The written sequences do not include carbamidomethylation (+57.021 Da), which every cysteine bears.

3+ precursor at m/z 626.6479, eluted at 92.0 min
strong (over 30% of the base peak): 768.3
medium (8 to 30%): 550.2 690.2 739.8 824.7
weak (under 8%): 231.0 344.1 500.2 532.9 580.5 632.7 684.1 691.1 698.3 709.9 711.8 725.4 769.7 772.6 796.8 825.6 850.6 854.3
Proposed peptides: {"DDIGVDQPKWKELTSF": 0.90}
Modified residues: none
Elemental formula: C85H128N20O28
Explained intensity: 84%
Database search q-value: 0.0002
From protein: Multifunctional protein ura1 (ura1, Q09794)
Protein positions: 1137-1152
Organism: Schizosaccharomyces pombe
Measured neutral mass: 1876.922 Da
Peak assignments: 550.2 y14+++, 690.2 y11++, 739.8 y12++, 768.3 y13++, 824.7 y14++

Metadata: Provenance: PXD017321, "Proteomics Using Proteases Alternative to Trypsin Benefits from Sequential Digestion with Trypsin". Organism(s): Schizosaccharomyces pombe OY26. Sample conditions: strain: oy26; material: whole cell lysate; extract: in-gel digest with AspN. For digestion, Asp-N was used. The mass spectrometer used was LTQ Orbitrap Elite, with CID as the fragmentation method. Fragment masses are of low resolution, good to about 0.5 m/z.